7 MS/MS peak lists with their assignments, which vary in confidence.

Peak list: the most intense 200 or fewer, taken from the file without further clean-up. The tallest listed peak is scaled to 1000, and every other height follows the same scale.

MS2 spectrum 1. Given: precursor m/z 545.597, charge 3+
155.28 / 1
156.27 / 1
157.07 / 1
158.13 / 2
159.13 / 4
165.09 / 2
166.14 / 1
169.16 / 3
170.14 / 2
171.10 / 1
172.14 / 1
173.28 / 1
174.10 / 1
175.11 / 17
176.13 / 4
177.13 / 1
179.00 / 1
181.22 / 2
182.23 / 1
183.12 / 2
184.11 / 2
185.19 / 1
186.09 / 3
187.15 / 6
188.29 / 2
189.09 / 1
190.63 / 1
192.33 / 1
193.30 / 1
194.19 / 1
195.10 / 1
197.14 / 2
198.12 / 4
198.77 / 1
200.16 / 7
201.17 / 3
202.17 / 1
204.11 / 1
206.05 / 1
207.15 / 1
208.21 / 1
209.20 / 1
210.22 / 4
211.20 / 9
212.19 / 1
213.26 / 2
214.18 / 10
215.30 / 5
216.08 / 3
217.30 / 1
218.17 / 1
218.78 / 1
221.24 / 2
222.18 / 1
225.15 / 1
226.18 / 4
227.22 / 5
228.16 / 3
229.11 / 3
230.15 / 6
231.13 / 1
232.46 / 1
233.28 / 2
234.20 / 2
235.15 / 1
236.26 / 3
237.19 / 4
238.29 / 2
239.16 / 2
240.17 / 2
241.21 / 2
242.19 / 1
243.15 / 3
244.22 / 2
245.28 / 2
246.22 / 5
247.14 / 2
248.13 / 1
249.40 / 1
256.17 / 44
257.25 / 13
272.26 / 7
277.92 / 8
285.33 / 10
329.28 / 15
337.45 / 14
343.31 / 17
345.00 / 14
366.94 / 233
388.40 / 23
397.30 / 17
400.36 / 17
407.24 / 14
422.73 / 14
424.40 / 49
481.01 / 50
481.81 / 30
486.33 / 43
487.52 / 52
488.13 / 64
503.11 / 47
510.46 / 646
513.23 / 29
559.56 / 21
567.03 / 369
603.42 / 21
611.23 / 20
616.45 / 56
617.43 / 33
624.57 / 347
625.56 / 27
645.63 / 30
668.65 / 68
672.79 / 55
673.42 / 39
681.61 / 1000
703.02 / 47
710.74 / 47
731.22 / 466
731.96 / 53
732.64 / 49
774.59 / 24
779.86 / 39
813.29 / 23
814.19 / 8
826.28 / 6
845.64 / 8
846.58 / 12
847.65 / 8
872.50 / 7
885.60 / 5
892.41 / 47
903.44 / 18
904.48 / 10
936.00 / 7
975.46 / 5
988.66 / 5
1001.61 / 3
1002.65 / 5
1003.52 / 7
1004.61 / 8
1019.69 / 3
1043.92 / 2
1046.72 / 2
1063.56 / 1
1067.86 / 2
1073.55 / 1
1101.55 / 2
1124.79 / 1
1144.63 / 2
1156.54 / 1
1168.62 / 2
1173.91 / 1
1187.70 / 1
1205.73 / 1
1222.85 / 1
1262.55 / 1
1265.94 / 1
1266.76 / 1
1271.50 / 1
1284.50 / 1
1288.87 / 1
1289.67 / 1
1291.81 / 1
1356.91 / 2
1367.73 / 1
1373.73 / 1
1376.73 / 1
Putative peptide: SREGSRTDDEVVQ(+0.98)R [fair]
Identified fragments:
m/z 603.42: y(10)^2
m/z 673.42: b(6)
m/z 503.11: b(9)^2 +TDD
m/z 567.03: b(10)^2 +E
m/z 731.22: b(13)^2 +VVQ(+0.98)

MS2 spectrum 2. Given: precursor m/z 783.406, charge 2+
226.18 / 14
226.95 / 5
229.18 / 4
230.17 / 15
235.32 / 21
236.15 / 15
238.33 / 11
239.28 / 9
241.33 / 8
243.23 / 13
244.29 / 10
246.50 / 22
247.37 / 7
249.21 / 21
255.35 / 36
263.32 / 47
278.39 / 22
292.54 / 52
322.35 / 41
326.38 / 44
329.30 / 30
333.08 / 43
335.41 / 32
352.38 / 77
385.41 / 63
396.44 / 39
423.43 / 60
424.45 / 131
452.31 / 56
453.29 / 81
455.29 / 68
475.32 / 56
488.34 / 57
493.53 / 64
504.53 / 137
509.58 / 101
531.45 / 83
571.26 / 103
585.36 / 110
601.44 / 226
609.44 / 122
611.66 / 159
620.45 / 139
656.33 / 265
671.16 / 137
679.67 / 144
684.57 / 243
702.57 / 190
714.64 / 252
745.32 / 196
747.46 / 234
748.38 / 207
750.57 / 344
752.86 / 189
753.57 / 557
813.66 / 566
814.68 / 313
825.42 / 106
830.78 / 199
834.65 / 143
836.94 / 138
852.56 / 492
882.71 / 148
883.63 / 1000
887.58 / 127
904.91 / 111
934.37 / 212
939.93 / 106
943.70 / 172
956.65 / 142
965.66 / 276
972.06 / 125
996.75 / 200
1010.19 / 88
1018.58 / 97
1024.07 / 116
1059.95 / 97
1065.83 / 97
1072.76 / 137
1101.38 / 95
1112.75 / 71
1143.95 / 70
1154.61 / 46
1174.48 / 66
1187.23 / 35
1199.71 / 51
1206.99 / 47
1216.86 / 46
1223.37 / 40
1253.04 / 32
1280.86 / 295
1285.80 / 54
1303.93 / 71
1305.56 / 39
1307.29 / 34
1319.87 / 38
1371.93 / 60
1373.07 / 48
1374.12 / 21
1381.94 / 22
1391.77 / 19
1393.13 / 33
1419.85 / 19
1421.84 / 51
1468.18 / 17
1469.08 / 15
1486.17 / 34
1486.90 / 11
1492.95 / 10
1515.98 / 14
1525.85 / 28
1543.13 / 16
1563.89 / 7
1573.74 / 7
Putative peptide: ALTPAFLVC(+57.02)VGSSPF [firm]
Molecular formula: C73H112N16O20S
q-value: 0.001
Identified fragments:
m/z 263.32: y(2) +PF
m/z 753.57: y(7)
m/z 852.56: y(8) +V
m/z 965.66: y(9) +L
m/z 1112.75: y(10) +F
m/z 1280.86: y(12) +PA
m/z 1381.94: y(13) +T
m/z 601.44: b(6)
m/z 714.64: b(7) +L
m/z 813.66: b(8) +V
m/z 1072.76: b(10) +C(+57.02)V
m/z 1216.86: b(12) +GS
m/z 1303.93: b(13) +S
m/z 1285.80: b(13)-H2O
m/z 814.68: b(8) isotope

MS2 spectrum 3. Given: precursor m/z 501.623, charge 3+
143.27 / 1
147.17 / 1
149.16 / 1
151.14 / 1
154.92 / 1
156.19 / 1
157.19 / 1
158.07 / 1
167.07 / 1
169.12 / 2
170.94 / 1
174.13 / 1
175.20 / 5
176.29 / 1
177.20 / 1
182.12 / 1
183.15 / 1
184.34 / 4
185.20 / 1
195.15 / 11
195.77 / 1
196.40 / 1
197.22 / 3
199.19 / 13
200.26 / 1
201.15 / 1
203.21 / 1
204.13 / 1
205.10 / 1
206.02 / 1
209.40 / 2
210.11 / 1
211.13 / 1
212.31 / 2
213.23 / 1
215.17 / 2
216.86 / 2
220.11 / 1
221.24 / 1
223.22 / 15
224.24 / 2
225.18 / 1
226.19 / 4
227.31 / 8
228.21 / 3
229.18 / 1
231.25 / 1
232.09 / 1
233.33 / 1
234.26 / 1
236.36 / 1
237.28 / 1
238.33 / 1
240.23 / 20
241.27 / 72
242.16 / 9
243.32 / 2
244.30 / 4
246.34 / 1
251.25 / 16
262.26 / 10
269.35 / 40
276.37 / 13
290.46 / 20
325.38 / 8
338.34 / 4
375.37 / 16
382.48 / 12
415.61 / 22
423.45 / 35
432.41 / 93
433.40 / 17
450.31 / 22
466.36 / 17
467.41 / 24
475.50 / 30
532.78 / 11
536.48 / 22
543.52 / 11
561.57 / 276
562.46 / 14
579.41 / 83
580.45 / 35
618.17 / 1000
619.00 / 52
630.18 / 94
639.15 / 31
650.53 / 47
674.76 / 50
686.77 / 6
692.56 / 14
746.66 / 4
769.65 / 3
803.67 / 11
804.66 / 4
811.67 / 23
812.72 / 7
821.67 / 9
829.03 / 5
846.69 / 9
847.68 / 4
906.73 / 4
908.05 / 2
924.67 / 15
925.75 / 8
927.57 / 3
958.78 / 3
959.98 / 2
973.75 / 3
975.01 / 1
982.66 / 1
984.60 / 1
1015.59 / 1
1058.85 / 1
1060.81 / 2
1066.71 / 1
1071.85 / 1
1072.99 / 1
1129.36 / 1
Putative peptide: (+42.01)-LIIGDKEIFGISR [good]
Molecular formula: C69H115N17O20
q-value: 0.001
Identified fragments:
m/z 432.41: y(4)
m/z 579.41: y(5) +F
m/z 290.46: y(5)^2
m/z 475.50: y(8)^2 +KEI
m/z 561.57: y(10)^2 +GD
m/z 618.17: y(11)^2 +I
m/z 674.76: y(12)^2 +I
m/z 450.31: y(12)^3
m/z 269.35: b(2) +(+42.01)-LI
m/z 811.67: b(7)
m/z 241.27: a(2)
m/z 433.40: y(4) isotope
m/z 580.45: y(5) isotope
m/z 812.72: b(7) isotope

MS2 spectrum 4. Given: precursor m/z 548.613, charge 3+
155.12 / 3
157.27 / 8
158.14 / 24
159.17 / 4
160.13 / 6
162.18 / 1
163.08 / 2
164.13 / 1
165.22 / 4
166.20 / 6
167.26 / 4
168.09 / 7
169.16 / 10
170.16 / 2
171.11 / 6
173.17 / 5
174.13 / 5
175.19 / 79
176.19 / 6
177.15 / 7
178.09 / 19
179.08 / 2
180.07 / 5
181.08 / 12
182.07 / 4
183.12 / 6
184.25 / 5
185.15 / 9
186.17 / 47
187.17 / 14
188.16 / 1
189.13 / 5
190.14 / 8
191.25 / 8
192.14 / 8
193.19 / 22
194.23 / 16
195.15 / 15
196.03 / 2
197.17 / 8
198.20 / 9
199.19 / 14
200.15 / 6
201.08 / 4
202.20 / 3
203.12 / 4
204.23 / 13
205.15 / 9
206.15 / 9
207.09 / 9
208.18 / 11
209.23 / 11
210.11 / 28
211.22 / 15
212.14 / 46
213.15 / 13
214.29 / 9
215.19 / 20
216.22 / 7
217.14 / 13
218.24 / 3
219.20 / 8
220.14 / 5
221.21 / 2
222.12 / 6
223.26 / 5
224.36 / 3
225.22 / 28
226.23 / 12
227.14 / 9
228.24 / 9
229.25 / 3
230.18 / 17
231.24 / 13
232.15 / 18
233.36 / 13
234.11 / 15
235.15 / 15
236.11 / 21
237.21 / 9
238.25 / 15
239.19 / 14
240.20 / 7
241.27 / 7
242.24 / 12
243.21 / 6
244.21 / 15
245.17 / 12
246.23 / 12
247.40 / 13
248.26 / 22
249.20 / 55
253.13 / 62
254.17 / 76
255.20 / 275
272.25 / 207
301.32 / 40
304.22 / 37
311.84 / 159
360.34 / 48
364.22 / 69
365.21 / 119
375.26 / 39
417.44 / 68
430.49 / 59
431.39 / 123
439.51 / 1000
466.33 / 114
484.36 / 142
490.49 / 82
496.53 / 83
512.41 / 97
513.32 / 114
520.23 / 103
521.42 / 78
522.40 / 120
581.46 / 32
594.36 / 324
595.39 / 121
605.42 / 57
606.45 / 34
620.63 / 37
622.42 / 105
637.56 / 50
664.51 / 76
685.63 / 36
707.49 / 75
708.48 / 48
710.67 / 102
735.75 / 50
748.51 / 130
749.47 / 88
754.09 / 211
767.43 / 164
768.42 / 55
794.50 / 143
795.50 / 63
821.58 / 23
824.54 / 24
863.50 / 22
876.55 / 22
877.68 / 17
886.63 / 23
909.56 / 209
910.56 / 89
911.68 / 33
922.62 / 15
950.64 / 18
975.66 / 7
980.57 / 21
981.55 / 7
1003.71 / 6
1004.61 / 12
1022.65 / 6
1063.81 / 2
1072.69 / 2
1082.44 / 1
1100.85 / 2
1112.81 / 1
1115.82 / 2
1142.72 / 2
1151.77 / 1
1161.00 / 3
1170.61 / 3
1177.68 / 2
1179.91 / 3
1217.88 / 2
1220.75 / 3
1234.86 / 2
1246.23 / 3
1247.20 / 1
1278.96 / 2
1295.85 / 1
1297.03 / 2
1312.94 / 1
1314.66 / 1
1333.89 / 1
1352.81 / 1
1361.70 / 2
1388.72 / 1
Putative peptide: HSEQVAN(+0.98)GPTPPPRR [good]
Molecular formula: C69H110N24O23
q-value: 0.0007
Identified fragments:
m/z 175.19: y(1) +R
m/z 622.42: y(5)
m/z 311.84: y(5)^2
m/z 439.51: y(8)^2 +GPT
m/z 496.53: y(9)^2 +N(+0.98)
m/z 710.67: y(13)^2
m/z 754.09: y(14)^2 +S
m/z 225.22: b(2) +HS
m/z 581.46: b(5) +EQV
m/z 767.43: b(7) +AN(+0.98)
m/z 824.54: b(8) +G
m/z 158.14: y(1)-NH3
m/z 605.42: y(5)-NH3
m/z 375.26: b(7)-H2O^2
m/z 768.42: b(7) isotope

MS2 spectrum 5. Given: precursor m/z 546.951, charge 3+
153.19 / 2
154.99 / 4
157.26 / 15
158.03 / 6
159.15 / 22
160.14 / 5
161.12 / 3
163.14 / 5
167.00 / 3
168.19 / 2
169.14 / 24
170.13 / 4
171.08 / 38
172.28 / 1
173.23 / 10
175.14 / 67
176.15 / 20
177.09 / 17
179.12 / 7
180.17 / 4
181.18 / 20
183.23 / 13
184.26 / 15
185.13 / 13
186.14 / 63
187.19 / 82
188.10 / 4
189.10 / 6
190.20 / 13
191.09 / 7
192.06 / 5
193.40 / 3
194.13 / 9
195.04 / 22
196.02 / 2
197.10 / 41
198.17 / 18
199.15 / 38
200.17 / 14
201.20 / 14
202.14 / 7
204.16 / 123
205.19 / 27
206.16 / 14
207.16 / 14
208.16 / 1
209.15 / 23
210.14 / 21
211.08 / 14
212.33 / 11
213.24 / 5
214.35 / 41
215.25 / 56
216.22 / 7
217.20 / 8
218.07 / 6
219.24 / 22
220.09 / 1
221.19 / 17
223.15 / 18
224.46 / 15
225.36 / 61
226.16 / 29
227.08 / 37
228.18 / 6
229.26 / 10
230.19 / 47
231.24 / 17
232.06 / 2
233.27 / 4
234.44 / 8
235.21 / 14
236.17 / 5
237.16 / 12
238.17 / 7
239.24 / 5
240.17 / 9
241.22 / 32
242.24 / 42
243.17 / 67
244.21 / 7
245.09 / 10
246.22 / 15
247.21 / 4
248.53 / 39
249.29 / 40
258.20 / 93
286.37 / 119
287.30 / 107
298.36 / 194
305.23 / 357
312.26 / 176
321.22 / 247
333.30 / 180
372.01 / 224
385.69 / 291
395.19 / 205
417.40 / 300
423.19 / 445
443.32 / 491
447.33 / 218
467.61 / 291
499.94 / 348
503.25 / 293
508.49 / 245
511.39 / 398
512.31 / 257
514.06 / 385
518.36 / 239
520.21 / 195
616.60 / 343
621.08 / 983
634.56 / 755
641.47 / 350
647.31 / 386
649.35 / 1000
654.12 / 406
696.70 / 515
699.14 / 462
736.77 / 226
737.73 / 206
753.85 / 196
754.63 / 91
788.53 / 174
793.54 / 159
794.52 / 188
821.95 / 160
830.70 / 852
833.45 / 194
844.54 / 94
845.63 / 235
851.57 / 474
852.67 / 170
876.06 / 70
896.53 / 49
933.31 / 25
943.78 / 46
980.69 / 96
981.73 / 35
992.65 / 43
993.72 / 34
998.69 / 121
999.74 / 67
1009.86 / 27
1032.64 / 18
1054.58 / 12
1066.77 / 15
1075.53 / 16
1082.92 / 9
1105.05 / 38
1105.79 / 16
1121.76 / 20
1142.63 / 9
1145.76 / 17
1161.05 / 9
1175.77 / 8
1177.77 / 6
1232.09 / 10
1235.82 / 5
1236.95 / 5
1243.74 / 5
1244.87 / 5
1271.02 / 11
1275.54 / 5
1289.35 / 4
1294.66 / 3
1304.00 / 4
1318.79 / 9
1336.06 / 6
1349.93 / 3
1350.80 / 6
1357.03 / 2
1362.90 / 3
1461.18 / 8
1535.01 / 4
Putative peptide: (+57.02)-RTQPTFGFTVNWK [fair]
Identified fragments:
m/z 333.30: y(2) +WK
m/z 447.33: y(3) +N
m/z 647.31: y(5) +TV
m/z 794.52: y(6) +F
m/z 851.57: y(7) +G
m/z 998.69: y(8) +F
m/z 499.94: y(8)^2
m/z 214.35: b(1) +(+57.02)-R
m/z 443.32: b(3) +TQ
m/z 641.47: b(5) +PT
m/z 321.22: b(5)^2
m/z 788.53: b(6) +F
m/z 395.19: b(6)^2
m/z 845.63: b(7) +G
m/z 423.19: b(7)^2
m/z 992.65: b(8) +F
m/z 654.12: b(11)^2 +TVN
m/z 298.36: b(2)-NH3
m/z 385.69: b(6)-H2O^2
m/z 186.14: a(1)
m/z 159.15: W immonium
m/z 852.67: y(7) isotope
m/z 993.72: b(8) isotope
m/z 999.74: y(8) isotope

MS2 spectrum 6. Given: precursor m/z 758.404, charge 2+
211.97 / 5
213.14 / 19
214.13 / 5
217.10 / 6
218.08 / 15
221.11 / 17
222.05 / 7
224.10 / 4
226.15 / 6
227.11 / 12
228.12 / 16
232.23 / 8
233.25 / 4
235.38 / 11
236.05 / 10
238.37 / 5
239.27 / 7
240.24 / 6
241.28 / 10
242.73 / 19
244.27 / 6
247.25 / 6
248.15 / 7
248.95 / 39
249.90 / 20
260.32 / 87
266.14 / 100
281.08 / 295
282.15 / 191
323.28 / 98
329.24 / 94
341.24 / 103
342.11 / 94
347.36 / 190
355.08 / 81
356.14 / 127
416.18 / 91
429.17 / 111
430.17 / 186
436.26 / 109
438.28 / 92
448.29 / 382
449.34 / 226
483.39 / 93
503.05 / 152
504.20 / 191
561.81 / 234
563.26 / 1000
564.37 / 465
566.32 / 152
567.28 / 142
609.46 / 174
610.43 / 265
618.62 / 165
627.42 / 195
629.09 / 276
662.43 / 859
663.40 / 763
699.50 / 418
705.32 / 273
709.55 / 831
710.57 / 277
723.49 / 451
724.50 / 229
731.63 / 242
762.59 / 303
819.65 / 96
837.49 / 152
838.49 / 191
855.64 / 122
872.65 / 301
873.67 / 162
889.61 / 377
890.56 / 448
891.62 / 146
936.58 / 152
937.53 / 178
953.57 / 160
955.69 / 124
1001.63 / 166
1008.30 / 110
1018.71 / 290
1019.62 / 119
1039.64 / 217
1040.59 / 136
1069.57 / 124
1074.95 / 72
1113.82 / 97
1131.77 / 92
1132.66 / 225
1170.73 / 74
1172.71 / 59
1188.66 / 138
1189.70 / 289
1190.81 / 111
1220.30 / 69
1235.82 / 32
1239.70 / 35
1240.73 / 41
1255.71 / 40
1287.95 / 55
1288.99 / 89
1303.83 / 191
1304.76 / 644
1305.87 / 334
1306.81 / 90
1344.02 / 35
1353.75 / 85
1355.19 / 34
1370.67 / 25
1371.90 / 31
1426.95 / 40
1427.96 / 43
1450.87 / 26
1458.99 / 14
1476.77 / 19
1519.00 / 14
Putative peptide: VLNGNQ(+0.98)QVVDTSLK [tentative]; or VLN(+0.98)GNQQVVDTSLK [speculative]; or VLNGNQQ(+0.98)VVDTSLK [speculative]
Positional isomers that this scan does not fully resolve.
Identified fragments for the first candidate:
m/z 260.32: y(2) +LK
m/z 347.36: y(3) +S
m/z 448.29: y(4) +T
m/z 563.26: y(5) +D
m/z 662.43: y(6) +V
m/z 889.61: y(8) +QV
m/z 1018.71: y(9) +Q(+0.98)
m/z 1132.66: y(10) +N
m/z 1189.70: y(11) +G
m/z 1303.83: y(12) +N
m/z 627.42: b(6)
m/z 953.57: b(9) +QVV
m/z 329.24: y(3)-H2O
m/z 1001.63: y(9)-NH3
m/z 1172.71: y(11)-NH3
m/z 609.46: b(6)-H2O
m/z 610.43: b(6)-NH3
m/z 837.49: b(8)-NH3
m/z 936.58: b(9)-NH3
m/z 1239.70: b(12)-NH3
m/z 564.37: y(5) isotope
m/z 1019.62: y(9) isotope
m/z 1190.81: y(11) isotope

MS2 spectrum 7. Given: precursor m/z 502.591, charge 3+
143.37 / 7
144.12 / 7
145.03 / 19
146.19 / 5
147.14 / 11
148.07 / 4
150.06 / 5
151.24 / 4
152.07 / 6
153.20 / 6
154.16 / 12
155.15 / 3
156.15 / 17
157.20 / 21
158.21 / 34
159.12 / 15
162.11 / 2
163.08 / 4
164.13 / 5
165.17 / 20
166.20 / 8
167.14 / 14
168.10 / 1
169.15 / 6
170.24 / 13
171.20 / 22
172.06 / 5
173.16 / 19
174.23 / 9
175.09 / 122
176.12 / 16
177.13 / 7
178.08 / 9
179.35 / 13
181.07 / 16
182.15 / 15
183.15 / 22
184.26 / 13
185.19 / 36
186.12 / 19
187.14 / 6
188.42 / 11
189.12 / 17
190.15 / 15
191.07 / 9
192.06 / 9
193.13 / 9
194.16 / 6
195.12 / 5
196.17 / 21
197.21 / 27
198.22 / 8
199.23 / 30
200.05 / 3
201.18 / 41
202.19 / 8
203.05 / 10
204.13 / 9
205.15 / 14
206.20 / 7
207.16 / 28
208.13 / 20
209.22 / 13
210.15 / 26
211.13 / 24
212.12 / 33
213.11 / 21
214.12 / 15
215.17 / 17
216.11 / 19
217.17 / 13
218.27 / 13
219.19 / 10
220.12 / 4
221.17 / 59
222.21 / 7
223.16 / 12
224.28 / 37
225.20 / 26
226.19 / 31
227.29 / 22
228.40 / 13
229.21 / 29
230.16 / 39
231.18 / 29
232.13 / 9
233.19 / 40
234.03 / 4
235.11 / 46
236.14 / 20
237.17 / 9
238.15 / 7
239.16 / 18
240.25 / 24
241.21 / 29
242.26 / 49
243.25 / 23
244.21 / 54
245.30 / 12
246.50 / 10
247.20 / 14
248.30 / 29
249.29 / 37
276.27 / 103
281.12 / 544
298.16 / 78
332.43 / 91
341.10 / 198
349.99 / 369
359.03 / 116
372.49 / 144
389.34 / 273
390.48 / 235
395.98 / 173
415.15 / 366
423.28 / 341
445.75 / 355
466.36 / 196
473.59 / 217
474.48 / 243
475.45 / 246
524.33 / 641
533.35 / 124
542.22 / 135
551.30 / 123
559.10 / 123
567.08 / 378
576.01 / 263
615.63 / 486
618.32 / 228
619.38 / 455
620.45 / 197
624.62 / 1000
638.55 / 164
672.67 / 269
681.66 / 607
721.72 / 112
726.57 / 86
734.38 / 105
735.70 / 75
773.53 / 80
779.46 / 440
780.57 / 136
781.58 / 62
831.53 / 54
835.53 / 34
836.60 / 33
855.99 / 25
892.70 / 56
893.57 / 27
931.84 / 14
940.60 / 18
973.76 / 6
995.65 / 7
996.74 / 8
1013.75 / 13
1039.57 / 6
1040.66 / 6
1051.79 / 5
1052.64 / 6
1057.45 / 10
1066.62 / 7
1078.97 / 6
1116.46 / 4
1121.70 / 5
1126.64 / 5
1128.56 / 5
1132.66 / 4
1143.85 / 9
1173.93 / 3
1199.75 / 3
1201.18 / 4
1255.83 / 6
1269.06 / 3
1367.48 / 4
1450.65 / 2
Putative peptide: HKISFLC(+57.02)DDLTR with an M+1 precursor [firm]
Molecular formula: C65H105N19O20S
Identified fragments:
m/z 175.09: y(1) +R
m/z 276.27: y(2) +T
m/z 389.34: y(3) +L
m/z 619.38: y(5) +DD
m/z 779.46: y(6) +C(+57.02)
m/z 466.36: b(4)
m/z 726.57: b(6) +FL
m/z 559.10: b(9)^2 +C(+57.02)DD
m/z 615.63: b(10)^2 +L
m/z 157.20: y(1)-H2O
m/z 158.21: y(1)-NH3
m/z 248.30: b(2)-H2O
m/z 249.29: b(2)-NH3
m/z 780.57: y(6) isotope

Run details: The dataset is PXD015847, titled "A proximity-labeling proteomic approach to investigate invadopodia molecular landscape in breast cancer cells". The specimen is from Homo sapiens. BioID proximity biotinylation was used to map the in-cell neighbours of the invadopodia protein Tks5 in MDA-MB-231 breast cancer cells seeded on gelatin. Biotinylated proteins captured from cells expressing full-length Tks5-BirA*, PX-domain-deleted Tks5-BirA* (short form, not localized to invadopodia) or BirA* alone were compared by label-free quantification, with biological duplicates each injected three times. The enzyme used for digestion was trypsin. The spectra were recorded on LTQ Orbitrap Velos. Fragment tolerance: 0.5 m/z.